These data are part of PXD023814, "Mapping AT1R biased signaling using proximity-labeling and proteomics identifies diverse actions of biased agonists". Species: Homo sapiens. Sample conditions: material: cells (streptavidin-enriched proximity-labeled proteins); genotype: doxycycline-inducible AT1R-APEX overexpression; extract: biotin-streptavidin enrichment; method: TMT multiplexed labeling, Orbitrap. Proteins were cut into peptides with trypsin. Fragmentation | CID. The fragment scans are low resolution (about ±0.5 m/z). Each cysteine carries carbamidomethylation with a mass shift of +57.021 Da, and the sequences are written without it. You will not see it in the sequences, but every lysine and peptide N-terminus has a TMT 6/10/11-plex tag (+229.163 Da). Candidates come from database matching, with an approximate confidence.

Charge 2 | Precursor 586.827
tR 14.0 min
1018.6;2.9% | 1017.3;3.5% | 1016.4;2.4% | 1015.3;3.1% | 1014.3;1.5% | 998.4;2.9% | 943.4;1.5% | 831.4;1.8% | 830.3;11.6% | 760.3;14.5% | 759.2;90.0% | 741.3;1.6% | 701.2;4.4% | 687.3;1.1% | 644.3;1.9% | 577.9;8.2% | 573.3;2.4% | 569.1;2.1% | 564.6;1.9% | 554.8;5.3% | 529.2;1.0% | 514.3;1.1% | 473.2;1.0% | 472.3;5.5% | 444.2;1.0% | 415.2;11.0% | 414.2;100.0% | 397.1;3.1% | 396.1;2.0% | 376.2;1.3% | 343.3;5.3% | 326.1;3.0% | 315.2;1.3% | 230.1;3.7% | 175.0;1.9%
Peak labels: {"175.0": "y1", "414.2": "y4", "701.2": "y7", "830.3": "y8", "472.3": "b2", "573.3": "b3", "644.3": "b4", "759.2": "b5", "998.4": "b8", "326.1": "y3-NH3", "396.1": "y4-H2O", "397.1": "y4-NH3", "315.2": "a1", "444.2": "a2", "577.9": "precursor-H2O^2", "415.2": "y4 iso1", "473.2": "b2 iso1", "760.3": "b5 iso1", "831.4": "y8 iso1"}
Shortlist:
1. LETADAPAR, high
Modifications: only the fixed ones | Intensity explained: 87% | Backbone bonds with an ion: 6 of 8 | Protein's organism: Homo sapiens